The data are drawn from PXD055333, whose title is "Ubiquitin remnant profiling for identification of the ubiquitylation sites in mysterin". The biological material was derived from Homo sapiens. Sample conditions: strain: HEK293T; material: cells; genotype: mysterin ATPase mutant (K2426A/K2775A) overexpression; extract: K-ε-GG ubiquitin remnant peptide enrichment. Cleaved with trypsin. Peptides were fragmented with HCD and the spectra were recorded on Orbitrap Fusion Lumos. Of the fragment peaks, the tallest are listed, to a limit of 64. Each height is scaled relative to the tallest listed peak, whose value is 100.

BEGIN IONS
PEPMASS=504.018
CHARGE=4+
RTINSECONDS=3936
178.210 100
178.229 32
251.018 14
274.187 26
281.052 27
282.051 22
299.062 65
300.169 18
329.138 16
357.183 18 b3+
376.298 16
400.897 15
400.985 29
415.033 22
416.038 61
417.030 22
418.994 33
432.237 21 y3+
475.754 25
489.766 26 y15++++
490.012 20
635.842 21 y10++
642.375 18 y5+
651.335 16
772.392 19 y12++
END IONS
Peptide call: GGK[+114.0429]IC[+57.0215]LTDHFKPLWAR - 0.90
Modifications: a diglycine remnant of ubiquitin on K3 and carbamidomethylation on C5 | Backbone bonds with an ion: 6 of 15 | Source protein: Ubiquitin-fold modifier-conjugating enzyme 1 (UFC1, Q9Y3C8) | Measured neutral mass: 2012.043 Da | Stretches of unproven order: G2-K3, C5-L6, T7-K11, P12-L13, W14-R16